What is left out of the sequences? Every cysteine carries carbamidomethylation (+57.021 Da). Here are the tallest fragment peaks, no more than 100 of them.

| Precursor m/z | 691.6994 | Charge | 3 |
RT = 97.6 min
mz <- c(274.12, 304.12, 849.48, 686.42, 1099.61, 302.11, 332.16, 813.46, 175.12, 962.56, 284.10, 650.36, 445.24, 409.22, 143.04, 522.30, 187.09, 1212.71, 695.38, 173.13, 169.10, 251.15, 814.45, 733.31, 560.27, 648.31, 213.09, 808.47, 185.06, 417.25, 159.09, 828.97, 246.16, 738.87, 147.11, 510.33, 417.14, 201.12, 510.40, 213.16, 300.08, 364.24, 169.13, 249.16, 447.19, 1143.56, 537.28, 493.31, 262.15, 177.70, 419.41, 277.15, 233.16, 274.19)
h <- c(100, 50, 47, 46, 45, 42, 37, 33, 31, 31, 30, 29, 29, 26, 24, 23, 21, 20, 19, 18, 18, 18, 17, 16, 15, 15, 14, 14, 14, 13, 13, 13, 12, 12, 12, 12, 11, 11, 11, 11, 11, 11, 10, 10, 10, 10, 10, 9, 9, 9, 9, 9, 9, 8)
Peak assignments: 175.12: y1 +R, 686.42: y6, 849.48: y7 +Y, 962.56: y8 +L, 1099.61: y9 +H, 1212.71: y10 +I, 828.97: y14++, 302.11: b2 +DW, 417.14: b3 +D, 284.10: b2-H2O, 274.12: a2, 332.16: PAY internal, 364.24: IIH internal, 445.24: PAYI internal, 447.19: DPAY internal, 159.09: W immonium
Call: DWDPAYIIHLYPTVTLR
Probability: 0.99
PTMs: none | Monoisotopic mass: 2072.0731 Da | Precursor error: +1.6 ppm | Species: Bos taurus | Observed mass: 2072.076 Da

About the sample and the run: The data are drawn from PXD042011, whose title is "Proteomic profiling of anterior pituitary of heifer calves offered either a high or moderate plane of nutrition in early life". The sample under study is from Bos taurus. The study asks how an enhanced plane of nutrition in early life affects the anterior pituitary proteome of heifer calves. Calves were fed a high or moderate plane of nutrition from 3 to 21 weeks of age. Anterior pituitary tissue was then harvested for label-free proteomics. Experimental condition: material: anterior pituitary; time: 21 weeks of age. Proteins were proteolysed with trypsin. Instrument and fragmentation method: Q Exactive HF, HCD.